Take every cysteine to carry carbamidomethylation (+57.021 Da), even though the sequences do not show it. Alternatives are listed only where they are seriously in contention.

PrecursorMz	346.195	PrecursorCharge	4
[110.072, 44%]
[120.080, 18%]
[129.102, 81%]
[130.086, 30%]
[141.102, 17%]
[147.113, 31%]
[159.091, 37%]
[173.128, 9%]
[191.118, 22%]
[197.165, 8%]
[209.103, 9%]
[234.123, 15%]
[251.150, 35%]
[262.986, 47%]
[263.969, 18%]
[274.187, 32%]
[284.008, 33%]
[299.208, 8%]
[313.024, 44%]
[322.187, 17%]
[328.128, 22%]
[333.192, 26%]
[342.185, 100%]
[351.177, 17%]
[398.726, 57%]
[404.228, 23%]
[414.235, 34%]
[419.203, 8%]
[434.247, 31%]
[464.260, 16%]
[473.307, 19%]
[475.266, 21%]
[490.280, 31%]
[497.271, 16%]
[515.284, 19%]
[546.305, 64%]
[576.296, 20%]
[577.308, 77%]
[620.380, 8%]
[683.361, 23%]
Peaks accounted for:
| m/z | ion |
|---|---|
| 110.07 | Imm-H |
| 129.10 | y1-H2O |
| 130.09 | y1-NH3 |
| 141.10 | b3-H2O^2+ |
| 147.11 | y1 |
| 159.09 | Imm-W |
| 209.10 | internal-HA |
| 251.15 | internal-LH |
| 299.21 | b3 |
| 322.19 | internal-ALH |
| 333.19 | y2 |
| 342.19 | y6^2+ |
| 351.18 | internal-HAAA |
| 398.73 | y7^2+ |
| 404.23 | y3 |
| 414.24 | b4 |
| 434.25 | y8^2+ |
| 475.27 | y4 |
| 497.27 | b5-H2O |
| 515.28 | b5 |
| 546.31 | y5 |
| 683.36 | y6 |
Interpretation: KLGDTALHAAAWK (confidence 99%)
Mods: none
Elemental formula: C63H100N18O17
Calculated monoisotopic mass: 1380.7514 Da
Intensity explained: 62%
Bonds covered: 10 of 12
Protein: Osteoclast-stimulating factor 1 (OSTF1, Q92882)
Position in protein: 138-150
Species: Homo sapiens
Order taken from the database: K1-G3

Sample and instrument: Source species: Homo sapiens. Dissociation method: HCD.